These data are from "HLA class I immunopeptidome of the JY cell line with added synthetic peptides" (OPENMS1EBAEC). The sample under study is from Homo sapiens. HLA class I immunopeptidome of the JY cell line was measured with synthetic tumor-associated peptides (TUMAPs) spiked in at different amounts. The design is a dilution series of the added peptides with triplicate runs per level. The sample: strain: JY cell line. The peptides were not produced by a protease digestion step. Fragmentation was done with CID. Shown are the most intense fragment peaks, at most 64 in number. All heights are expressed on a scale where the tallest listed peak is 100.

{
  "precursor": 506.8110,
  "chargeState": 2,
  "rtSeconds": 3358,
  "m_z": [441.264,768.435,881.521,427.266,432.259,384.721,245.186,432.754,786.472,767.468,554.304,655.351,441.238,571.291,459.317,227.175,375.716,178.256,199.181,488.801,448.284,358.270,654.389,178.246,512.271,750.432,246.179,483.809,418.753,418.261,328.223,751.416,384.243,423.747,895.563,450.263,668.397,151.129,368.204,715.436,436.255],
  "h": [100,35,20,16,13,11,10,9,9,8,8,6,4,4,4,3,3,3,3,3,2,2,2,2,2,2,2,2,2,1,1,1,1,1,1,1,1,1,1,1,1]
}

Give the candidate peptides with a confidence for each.
NPRSVTLLI (0.99)

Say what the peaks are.
441.26 -> b8^2+ | 768.44 -> b7 | 881.52 -> b8 | 432.26 -> b8-H2O^2+ | 384.72 -> b7^2+ | 245.19 -> y2 | 432.75 -> b8-NH3^2+ | 554.30 -> b5 | 655.35 -> b6 | 459.32 -> y4 | 227.18 -> y2-H2O | 375.72 -> b7-H2O^2+ | 358.27 -> y3 | 654.39 -> internal-PRSVTL | 750.43 -> b7-H2O | 328.22 -> internal-TLL | 751.42 -> b7-NH3 | 368.20 -> b3

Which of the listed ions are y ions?
y2, y3 and y4.

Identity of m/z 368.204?
The signal at m/z 368.204 corresponds to b3, namely the first 3 residues (NPR), charge 1+.

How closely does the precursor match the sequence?
m/z (calc) = 506.8111; error = -0.2 ppm.